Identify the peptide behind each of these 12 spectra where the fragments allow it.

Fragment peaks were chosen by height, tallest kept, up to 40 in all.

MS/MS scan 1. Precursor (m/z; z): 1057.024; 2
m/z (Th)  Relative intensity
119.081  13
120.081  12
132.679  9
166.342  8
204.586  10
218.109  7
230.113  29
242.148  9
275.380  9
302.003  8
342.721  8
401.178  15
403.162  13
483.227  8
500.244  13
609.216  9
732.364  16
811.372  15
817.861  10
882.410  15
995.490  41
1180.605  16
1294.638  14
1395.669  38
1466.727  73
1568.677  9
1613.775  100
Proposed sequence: TQGNVFATDAILATLMSCTR (prob. 0.90)
Mods: none
Elemental formula: C89H149N25O30S2
Bond coverage: 9 of 19
Order not shown by the fragments: T1-Q2, G3-N4, D9-I11, T14-R20
Assigned peaks:
811.37,y7+
882.41,y8+
995.49,y9+
1294.64,y12+
1395.67,y13+
1466.73,y14+
1613.78,y15+
230.11,b2+
401.18,b4+
500.24,b5+
483.23,b5-NH3+
120.08,imm F

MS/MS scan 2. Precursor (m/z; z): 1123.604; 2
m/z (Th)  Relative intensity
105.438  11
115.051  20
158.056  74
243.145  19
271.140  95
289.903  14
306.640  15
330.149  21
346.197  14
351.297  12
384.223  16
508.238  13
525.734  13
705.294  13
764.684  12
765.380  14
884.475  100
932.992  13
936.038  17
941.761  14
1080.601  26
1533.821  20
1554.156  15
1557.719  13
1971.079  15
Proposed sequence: (+43.01)-NILPMTPVWAPVPNLNADLK (prob. 0.40)
Assigned peaks:
884.48,y8+
1080.60,y10+
1533.82,y14+
158.06,b1+
271.14,b2+
384.22,b3+
243.15,a2+
330.15,int(PMT)

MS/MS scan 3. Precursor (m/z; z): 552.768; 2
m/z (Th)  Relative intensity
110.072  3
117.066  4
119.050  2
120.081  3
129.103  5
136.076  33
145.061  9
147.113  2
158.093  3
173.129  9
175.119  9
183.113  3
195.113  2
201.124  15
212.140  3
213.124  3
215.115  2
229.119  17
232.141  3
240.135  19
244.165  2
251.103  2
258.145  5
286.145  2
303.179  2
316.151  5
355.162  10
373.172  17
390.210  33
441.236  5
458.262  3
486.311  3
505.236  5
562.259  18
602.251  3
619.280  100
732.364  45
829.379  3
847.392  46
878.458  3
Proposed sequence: GSLDLGGDSAGR (prob. 0.99)
Mods: none
Elemental formula: C43H73N15O19
Bond coverage: 10 of 11
Order not shown by the fragments: G1-S2
Assigned peaks:
175.12,y1+
232.14,y2+
303.18,y3+
390.21,y4+
505.24,y5+
562.26,y6+
619.28,y7+
732.36,y8+
847.39,y9+
145.06,b2+
258.15,b3+
373.17,b4+
158.09,y1-NH3+
215.12,y2-NH3+
602.25,y7-NH3+
829.38,y9-H2O+
240.14,b3-H2O+
355.16,b4-H2O+
117.07,a2+
173.13,int(SL-CO)
183.11,int(SL-H2O)
201.12,int(SL)
229.12,int(LD)
316.15,int(SLD)

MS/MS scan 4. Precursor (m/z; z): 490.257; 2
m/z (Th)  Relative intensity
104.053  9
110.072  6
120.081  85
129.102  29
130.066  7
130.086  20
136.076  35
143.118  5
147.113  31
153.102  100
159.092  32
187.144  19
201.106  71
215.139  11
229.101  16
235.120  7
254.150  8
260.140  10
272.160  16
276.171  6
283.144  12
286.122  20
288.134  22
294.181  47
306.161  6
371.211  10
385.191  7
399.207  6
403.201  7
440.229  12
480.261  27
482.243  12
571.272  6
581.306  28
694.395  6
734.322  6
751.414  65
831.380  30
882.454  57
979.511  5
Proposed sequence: PMGITWFK (prob. 0.99)
Mods: none
Elemental formula: C48H70N10O10S
Bond coverage: 7 of 7
Order not shown by the fragments: none
Assigned peaks:
147.11,y1+
294.18,y2+
480.26,y3+
581.31,y4+
694.40,y5+
751.41,y6+
882.45,y7+
229.10,b2+
286.12,b3+
399.21,b4+
129.10,y1-H2O+
130.09,y1-NH3+
276.17,y2-H2O+
482.24,b5-H2O+
201.11,a2+
371.21,a4+
979.51,precursor+
187.14,int(IT-CO)
215.14,int(IT)
254.15,int(GIT-H2O)
260.14,int(TW-CO)
272.16,int(GIT)
288.13,int(TW)
403.20,int(MGIT)
104.05,imm M
120.08,imm F
159.09,imm W

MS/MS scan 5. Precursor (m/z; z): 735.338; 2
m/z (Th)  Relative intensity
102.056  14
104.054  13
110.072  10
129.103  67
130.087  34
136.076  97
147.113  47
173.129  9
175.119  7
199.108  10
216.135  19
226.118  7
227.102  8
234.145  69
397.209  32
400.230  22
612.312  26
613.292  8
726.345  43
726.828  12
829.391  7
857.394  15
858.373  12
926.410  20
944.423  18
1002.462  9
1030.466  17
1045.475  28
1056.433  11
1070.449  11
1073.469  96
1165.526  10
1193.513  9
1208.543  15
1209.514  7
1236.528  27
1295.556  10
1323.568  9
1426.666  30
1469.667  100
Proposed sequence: (+43.01)-SIRPDNMSEYSK (prob. 0.85)
Mods: carbamylation on the N-terminus
Elemental formula: C60H96N18O23S
Bond coverage: 8 of 11
Order not shown by the fragments: S1-R3, P4-D5
Assigned peaks:
147.11,y1+
234.15,y2+
397.21,y3+
858.37,y7+
1070.45,y9+
400.23,b3+
612.31,b5+
726.35,b6+
857.39,b7+
944.42,b8+
1073.47,b9+
1236.53,b10+
1323.57,b11+
129.10,y1-H2O+
130.09,y1-NH3+
1208.54,y10-H2O+
1209.51,y10-NH3+
226.12,b2-H2O+
926.41,b8-H2O+
1056.43,b9-NH3+
216.14,a2+
1045.48,a9+
726.83,precursor-NH3++
1469.67,precursor+
102.06,imm E
104.05,imm M
136.08,imm Y

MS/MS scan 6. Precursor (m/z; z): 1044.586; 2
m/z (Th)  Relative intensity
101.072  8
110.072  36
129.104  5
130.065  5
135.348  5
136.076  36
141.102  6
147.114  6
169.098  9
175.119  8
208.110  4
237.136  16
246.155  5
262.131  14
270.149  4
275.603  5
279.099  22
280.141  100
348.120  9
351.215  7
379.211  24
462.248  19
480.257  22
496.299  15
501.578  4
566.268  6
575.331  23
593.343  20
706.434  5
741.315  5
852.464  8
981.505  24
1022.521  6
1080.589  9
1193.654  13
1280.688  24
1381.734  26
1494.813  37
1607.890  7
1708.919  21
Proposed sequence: AAHVTLLTSLVEGEAVHLAR as its M+1 isotope (prob. 0.99)
Mods: none
Elemental formula: C92H155N27O28
Bond coverage: 13 of 19
Order not shown by the fragments: A1-H3, G13-V16, H17-L18
Assigned peaks:
175.12,y1+
246.16,y2+
496.30,y4+
852.46,y8+
981.51,y9+
1080.59,y10+
1193.65,y11+
1280.69,y12+
1381.73,y13+
1494.81,y14+
1607.89,y15+
280.14,b3+
379.21,b4+
480.26,b5+
593.34,b6+
706.43,b7+
262.13,b3-H2O+
462.25,b5-H2O+
575.33,b6-H2O+
351.22,a4+
237.14,int(HV)
110.07,imm H

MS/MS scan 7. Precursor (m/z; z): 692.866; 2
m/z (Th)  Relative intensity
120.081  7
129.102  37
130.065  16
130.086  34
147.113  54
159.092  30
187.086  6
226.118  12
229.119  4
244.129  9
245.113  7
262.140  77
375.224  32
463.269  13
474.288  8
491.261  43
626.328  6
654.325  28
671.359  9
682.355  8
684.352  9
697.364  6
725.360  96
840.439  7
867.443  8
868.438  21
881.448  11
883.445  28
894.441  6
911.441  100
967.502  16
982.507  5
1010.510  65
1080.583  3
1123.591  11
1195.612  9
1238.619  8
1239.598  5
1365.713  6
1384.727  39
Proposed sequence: unknown

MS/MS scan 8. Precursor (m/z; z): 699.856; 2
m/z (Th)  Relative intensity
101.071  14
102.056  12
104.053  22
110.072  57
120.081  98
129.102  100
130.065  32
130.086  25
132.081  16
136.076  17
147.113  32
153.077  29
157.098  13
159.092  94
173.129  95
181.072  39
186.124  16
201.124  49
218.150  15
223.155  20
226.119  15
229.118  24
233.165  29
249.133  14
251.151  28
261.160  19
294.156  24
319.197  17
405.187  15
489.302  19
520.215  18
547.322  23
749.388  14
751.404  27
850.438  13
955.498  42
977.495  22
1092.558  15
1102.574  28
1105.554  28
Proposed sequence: (+43.01)-HLQDLMEGLTAK (prob. 0.90)
Mods: carbamylation on the N-terminus
Elemental formula: C59H99N17O20S
Bond coverage: 8 of 11
Order not shown by the fragments: D4-L5, M6-E7, G8-L9
Assigned peaks:
147.11,y1+
218.15,y2+
319.20,y3+
489.30,y5+
749.39,y7+
977.50,y9+
1105.55,y10+
181.07,b1+
294.16,b2+
129.10,y1-H2O+
130.09,y1-NH3+
201.12,y2-NH3+
405.19,b3-NH3+
520.22,b4-NH3+
153.08,a1+
101.07,imm Q
102.06,imm E
104.05,imm M
110.07,imm H

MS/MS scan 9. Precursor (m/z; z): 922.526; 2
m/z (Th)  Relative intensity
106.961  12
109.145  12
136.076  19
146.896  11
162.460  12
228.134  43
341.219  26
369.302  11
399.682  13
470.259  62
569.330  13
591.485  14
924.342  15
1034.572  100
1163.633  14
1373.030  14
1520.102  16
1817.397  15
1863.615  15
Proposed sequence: (+43.01)-ALIEVLQPLIAEHQAR (prob. 0.40)
Assigned peaks:
1034.57,y9+
228.13,b2+
341.22,b3+
470.26,b4+
569.33,b5+

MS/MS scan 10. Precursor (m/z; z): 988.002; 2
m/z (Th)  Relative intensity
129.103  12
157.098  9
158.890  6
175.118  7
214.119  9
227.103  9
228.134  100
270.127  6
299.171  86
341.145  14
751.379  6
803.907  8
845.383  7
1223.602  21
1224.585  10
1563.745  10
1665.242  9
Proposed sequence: (+43.01)-LAALPENPPAIDWAYYK (prob. 0.40)
Assigned peaks:
845.38,y6+
1223.60,y10+
1563.75,y13+
157.10,b1+
228.13,b2+
299.17,b3+
129.10,a1+
227.10,int(PE)
341.15,int(PEN)

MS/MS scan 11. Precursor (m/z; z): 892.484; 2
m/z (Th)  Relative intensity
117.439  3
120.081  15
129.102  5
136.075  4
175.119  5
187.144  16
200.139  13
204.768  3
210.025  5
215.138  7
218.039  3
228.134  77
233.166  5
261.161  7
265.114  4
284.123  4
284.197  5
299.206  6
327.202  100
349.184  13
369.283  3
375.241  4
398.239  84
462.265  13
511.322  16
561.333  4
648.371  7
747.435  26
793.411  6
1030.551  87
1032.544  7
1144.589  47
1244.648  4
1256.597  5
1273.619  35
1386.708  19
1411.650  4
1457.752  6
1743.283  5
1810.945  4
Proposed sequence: (+43.01)-AIVAIENPADVSVISSR (prob. 0.90)
Mods: carbamylation on the N-terminus
Elemental formula: C76H130N22O27
Bond coverage: 12 of 16
Order not shown by the fragments: A1-I2, P8-D10
Assigned peaks:
175.12,y1+
349.18,y3+
462.27,y4+
561.33,y5+
648.37,y6+
747.44,y7+
1030.55,y10+
1144.59,y11+
1273.62,y12+
1386.71,y13+
1457.75,y14+
228.13,b2+
327.20,b3+
398.24,b4+
511.32,b5+
1256.60,y12-NH3+
200.14,a2+
299.21,a3+
284.12,int(PAD)
284.20,int(IVA)

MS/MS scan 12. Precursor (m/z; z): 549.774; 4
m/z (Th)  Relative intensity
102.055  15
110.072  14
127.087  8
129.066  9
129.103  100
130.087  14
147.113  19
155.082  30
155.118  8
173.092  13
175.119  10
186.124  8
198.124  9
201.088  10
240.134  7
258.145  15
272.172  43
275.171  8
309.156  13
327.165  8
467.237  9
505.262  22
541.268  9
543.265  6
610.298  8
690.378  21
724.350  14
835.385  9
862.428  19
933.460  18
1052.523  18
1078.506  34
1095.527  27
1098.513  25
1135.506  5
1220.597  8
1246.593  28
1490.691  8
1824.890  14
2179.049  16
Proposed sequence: (+43.01)-KAEGGGGGGRPGAPAAGDGKTEQK (prob. 0.30)
Assigned peaks:
147.11,y1+
275.17,y2+
505.26,y4+
690.38,y6+
862.43,y8+
933.46,y9+
467.24,y9++
1824.89,y21+
1095.53,b13+
129.10,y1-H2O+
130.09,y1-NH3+
258.15,y2-NH3+
1078.51,b13-NH3+
1246.59,b15-NH3+
240.13,int(APA)
102.06,imm E

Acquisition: Species: Homo sapiens. Affinity-based chemoproteomics was used to find protein targets of the G9a/GLP inhibitor UNC0638 and its inactive control UNC0737. A biotinylated UNC0638 analogue on streptavidin beads enriched binders from MCF7 or PBMC lysates pre-incubated with DMSO, UNC0638 or UNC0737 as competitors. enzyme=trypsin. The experiment used Q Exactive as its mass spectrometer. Processing: isotope clusters collapsed and converted to charge 1; other peaks left as measured.